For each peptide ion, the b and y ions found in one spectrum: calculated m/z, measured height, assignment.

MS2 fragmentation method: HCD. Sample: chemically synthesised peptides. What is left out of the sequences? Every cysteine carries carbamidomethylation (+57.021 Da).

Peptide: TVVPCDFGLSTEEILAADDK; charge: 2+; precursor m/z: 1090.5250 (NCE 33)
147.1128 / 139 (y1+),
201.1234 / 999 (b2+),
262.1397 / 332 (y2+),
300.1918 / 61 (b3+),
377.1667 / 237 (y3+),
448.2038 / 371 (y4+),
519.2409 / 576 (y5+),
557.2752 / 31 (b5+),
632.3250 / 451 (y6+),
745.4091 / 158 (y7+),
874.4517 / 122 (y8+),
940.9327 / 330 (y17++),
990.4670 / 48 (y18++),
1003.4942 / 116 (y9+),
1104.5419 / 279 (y10+),
1191.5740 / 588 (y11+),
1304.6580 / 153 (y12+),
1361.6794 / 381 (y13+),
1508.7479 / 226 (y14+),
1623.7748 / 201 (y15+),
1783.8054 / 79 (y16+),
1880.8583 / 152 (y17+)

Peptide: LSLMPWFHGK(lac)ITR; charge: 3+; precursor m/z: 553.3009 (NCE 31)
175.1190 / 80 (y1+),
201.1234 / 330 (b2+),
276.1666 / 44 (y2+),
314.2074 / 85 (b3+),
389.2507 / 31 (y3+),
392.2272 / 100 (y6++),
465.7614 / 151 (y7++),
535.2680 / 4 (b9++),
558.8011 / 153 (y8++),
589.3668 / 29 (y4+),
607.3275 / 999 (y9++),
635.3260 / 2 (b10++),
646.3882 / 250 (y5+),
672.8477 / 220 (y10++),
729.3897 / 75 (y11++),
772.9058 / 71 (y12++),
783.4471 / 311 (y6+),
930.5156 / 304 (y7+),
1069.5288 / 2 (b9+),
1116.5948 / 56 (y8+),
1213.6477 / 139 (y9+),
1269.6449 / 1 (b10+),
1344.6881 / 16 (y10+)

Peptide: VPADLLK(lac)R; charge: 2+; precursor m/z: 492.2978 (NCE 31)
175.1190 / 162 (y1+),
197.1284 / 141 (b2+),
268.1656 / 26 (b3+),
301.2052 / 3 (y4++),
358.7187 / 5 (y5++),
375.2350 / 67 (y2+),
383.1925 / 39 (b4+),
442.7636 / 999 (y7++),
488.3191 / 121 (y3+),
496.2766 / 8 (b5+),
601.4032 / 133 (y4+),
716.4301 / 324 (y5+),
787.4672 / 443 (y6+),
809.4767 / 1 (b7+),
884.5200 / 204 (y7+)

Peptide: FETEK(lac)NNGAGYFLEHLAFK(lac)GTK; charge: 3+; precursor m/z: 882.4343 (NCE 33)
147.1128 / 245 (y1+),
248.1605 / 139 (y2+),
277.1183 / 999 (b2+),
305.1819 / 470 (y3+),
378.1660 / 260 (b3+),
487.2769 / 184 (y8++),
505.2980 / 463 (y4+),
507.2086 / 90 (b4+),
551.7982 / 30 (y9++),
608.3402 / 81 (y10++),
642.2806 / 27 (b11++),
652.3665 / 380 (y5+),
681.8745 / 144 (y11++),
707.3246 / 56 (b5+),
723.4036 / 685 (y6+),
763.4061 / 173 (y12++),
791.9169 / 353 (y13++),
821.3676 / 31 (b6+),
827.4354 / 198 (y14++),
836.4876 / 527 (y7+),
855.9461 / 417 (y15++),
912.9676 / 317 (y16++),
969.9891 / 392 (y17++),
973.5466 / 676 (y8+),
992.4319 / 27 (b8+),
1070.0471 / 257 (y18++),
1102.5891 / 511 (y9+),
1134.5684 / 89 (y19++),
1185.0923 / 125 (y20++),
1215.6732 / 414 (y10+),
1362.7416 / 462 (y11+),
1525.8049 / 145 (y12+),
1582.8264 / 340 (y13+),
1653.8635 / 63 (y14+),
1710.8850 / 125 (y15+),
1824.9279 / 34 (y16+),
1938.9708 / 22 (y17+)

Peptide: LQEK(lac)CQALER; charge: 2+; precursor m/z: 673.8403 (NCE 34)
175.1190 / 458 (y1+),
242.1499 / 999 (b2+),
304.1616 / 214 (y2+),
371.1925 / 254 (b3+),
417.2456 / 276 (y3+),
488.2827 / 344 (y4+),
571.3086 / 47 (b4+),
616.3413 / 363 (y5+)

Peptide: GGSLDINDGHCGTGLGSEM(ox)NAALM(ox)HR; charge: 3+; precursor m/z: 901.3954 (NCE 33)
175.1190 / 999 (y1+),
202.0822 / 700 (b3+),
230.1103 / 282 (y3++),
312.1779 / 524 (y2+),
315.1663 / 459 (b4+),
430.1932 / 486 (b5+),
459.2133 / 572 (y3+),
488.2286 / 185 (y8++),
572.2973 / 664 (y4+),
624.7766 / 279 (y11++),
643.3344 / 867 (y5+),
714.3716 / 567 (y6+),
828.4145 / 864 (y7+),
966.4276 / 328 (b10+),
975.4499 / 282 (y8+),
1183.4796 / 116 (b12+),
1191.5245 / 259 (y10+),
1248.5460 / 317 (y11+),
1511.6543 / 280 (b16+)

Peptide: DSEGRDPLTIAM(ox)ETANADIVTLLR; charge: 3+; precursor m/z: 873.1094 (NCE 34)
175.1190 / 999 (y1+),
288.2030 / 472 (y2+),
379.1592 / 344 (b7++),
601.4032 / 204 (y5+),
660.2584 / 194 (b6+),
714.4872 / 197 (y6+),
829.5142 / 308 (y7+),
870.3952 / 149 (b8+),
900.5513 / 197 (y8+),
971.4429 / 351 (b9+),
1014.5942 / 488 (y9+),
1084.5270 / 319 (b10+),
1085.6313 / 253 (y10+),
1155.5641 / 245 (b11+),
1186.6790 / 164 (y11+),
1315.7216 / 195 (y12+)